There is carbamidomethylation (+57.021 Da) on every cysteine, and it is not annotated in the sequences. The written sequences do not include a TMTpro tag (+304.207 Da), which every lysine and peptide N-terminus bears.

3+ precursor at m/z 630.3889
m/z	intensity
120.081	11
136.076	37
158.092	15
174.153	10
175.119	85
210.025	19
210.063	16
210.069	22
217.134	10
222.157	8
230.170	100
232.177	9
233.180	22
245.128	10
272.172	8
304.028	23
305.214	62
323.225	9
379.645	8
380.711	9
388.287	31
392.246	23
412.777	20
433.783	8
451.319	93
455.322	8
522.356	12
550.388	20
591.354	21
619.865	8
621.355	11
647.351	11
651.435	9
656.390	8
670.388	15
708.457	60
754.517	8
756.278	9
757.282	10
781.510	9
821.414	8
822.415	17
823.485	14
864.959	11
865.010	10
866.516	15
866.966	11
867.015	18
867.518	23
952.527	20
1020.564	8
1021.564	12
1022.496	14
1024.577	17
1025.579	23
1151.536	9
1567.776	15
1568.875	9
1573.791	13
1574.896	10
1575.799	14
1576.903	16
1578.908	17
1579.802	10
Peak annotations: 451.319 y1 +K, 550.388 y2 +V, 651.435 y3 +T, 708.457 y4 +G, 823.485 y5 +D, 952.527 y6 +E, 392.246 b1 +S, 412.777 b2²⁺ +K, 591.354 b5²⁺ +IED, 619.865 b6²⁺ +G, 670.388 b7²⁺ +T, 305.214 whole tag
Peptide call: SKIEDGTVK, very strong, 99%
Intensity explained: 30% | Residues whose order the peaks leave open: none

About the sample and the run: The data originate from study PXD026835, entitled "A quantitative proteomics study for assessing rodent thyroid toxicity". Organism: Rattus norvegicus. Experimental condition: strain: Wistar (RjHan:WI), male; material: liver; fraction: 2. The peptides result from digestion with trypsin. MS/MS on Q Exactive HF, fragmentation by HCD.